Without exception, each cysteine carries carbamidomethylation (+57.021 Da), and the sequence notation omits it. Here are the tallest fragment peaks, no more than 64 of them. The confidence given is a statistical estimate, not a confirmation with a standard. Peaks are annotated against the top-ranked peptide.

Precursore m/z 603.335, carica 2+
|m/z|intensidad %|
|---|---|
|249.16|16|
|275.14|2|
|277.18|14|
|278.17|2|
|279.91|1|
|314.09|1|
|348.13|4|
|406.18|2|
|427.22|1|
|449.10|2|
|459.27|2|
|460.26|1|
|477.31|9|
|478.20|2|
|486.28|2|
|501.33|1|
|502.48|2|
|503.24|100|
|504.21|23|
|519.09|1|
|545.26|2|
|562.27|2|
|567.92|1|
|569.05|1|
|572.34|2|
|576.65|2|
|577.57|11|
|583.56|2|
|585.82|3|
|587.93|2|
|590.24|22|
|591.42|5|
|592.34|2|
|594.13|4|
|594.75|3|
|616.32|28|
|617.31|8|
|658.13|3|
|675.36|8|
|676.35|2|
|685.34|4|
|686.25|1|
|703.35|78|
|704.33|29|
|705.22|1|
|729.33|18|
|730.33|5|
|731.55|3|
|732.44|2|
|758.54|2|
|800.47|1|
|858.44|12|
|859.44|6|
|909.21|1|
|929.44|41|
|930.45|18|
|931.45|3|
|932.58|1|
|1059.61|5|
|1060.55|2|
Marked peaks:
- a2, 249.16
- b2, 277.18
- b3, 348.13
- b4, 477.31
- b4 M+1, 478.20
- y4, 503.24
- y4 M+1, 504.21
- b5-18, 572.34
- b5, 590.24
- b5 M+1, 591.42
- y5, 616.32
- y5 M+1, 617.31
- a6, 675.36
- b6-18, 685.34
- b6-18 M+1, 686.25
- b6, 703.35
- b6 M+1, 704.33
- y6, 729.33
- y6 M+1, 730.33
- y7, 858.44
- y7 M+1, 859.44
- y8, 929.44
- y8 M+1, 930.45
- b8, 931.45
- b8 M+1, 932.58
- b9, 1059.61
- b9 M+1, 1060.55
Interpretation: YLAELLPMQK
Assignment confidence: 0.99
Molecular formula: C56H92N12O15S | Calculated monoisotopic mass: 1204.6526 Da | Neutral mass: 1204.655 Da

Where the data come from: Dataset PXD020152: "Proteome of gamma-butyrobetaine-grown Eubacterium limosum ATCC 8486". Sample: Eubacterium limosum. Proteome of Eubacterium limosum grown on gamma-butyrobetaine to identify enzymes for its demethylation. Four biological replicate cultures were analyzed; comparison to lactate-grown cells comes from earlier datasets. enzyme=trypsin. The measurements were made on Orbitrap Fusion. Fragment tolerance: 0.5 m/z.